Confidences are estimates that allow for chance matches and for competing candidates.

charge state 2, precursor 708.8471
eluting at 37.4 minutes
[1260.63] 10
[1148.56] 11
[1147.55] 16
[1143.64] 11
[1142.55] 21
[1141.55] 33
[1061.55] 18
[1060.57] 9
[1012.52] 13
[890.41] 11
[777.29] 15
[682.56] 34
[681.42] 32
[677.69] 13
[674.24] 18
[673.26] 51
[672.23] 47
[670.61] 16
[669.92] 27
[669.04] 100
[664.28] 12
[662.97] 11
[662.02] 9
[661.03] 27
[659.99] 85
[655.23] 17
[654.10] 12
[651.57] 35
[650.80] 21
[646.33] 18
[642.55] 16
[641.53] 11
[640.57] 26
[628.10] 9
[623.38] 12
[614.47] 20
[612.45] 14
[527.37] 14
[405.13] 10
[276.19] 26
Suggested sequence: RISGLIY(+79.97)EETR
Probability: 99%
PTMs: phosphorylation on Y7 | Formula: C58H98N17O22P | Theoretical neutral mass: 1415.6810 Da | Intensity explained: 28% | Source protein: Histone H4 (H4C1, P62805) | Protein's organism: Homo sapiens | Neutral mass: 1415.680 Da | Order not fixed by the main ion series: G4-L5, Y7-E8, T10-R11
Fragment matches: 276.19 is y2 | 405.13 is y3 | 527.37 is b5 | 612.45 is a6 | 623.38 is b6-NH3 | 640.57 is b6 | 641.53 is b6 iso1 | 777.29 is y5 | 890.41 is y6 | 1012.52 is b8 | 1060.57 is y8 | 1141.55 is b9 | 1142.55 is b9 iso1 | 1147.55 is y9 | 1148.56 is y9 iso1 | 1260.63 is y10

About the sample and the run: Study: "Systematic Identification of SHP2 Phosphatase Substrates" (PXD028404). This one is from Homo sapiens. Experimental condition: strain: HEK293 SHP2 knockout; material: cells; genotype: SHP2 C459S/D425A substrate-trapping mutant; treatment: EGF; extract: global, PT66 phosphotyrosine antibody and PolyMAC enrichment. Digestion: trypsin. Instrument = LTQ Orbitrap Velos; fragmentation = CID. Fragment masses are of low resolution, good to about 0.5 m/z.